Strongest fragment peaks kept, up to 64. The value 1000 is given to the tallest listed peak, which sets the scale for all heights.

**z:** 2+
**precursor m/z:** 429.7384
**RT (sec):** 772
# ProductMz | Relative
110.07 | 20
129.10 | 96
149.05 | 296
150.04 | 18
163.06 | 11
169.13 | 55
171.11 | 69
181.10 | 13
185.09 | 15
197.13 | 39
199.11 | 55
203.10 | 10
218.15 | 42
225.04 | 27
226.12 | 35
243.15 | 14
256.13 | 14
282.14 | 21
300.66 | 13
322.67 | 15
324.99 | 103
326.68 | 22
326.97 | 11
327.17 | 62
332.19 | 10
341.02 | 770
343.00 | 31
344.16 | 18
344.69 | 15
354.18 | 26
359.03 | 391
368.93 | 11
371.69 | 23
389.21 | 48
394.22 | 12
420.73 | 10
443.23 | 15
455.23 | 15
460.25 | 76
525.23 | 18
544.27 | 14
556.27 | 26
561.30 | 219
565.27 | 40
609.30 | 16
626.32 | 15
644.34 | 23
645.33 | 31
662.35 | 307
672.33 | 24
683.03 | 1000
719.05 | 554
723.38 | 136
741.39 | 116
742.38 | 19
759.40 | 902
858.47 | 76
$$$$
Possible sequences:
  VPTTAGNKA, probability 0.99
PTMs: none; Elemental formula: C36H63N11O13; Monoisotopic mass: 857.4607 Da; Precursor mass error: +1.8 ppm; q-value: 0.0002; From protein: Actin nucleation-promoting factor WASL (WASL, O00401); Position in protein: 399-407; Measured neutral mass: 857.462 Da
Interpreted peaks: y8 759.40; y7 662.35; y6 561.30; y8-H2O 741.39; y5 460.25; precursor 858.47; a2 169.13; y4 389.21; y2 218.15; b2 197.13; y7-NH3 645.33; y7-H2O 644.34; y8-NH3++ 371.69; internal TAGN 344.16; y7-H2O++ 322.67; y5-NH3 443.23; y6-NH3 544.27; precursor-H2O++ 420.73; y3 332.19

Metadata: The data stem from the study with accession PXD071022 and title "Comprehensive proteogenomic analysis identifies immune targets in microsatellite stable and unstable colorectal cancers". The sample under study is from Homo sapiens. No protease was used to prepare these peptides. The instrument in this experiment was Orbitrap Ascend.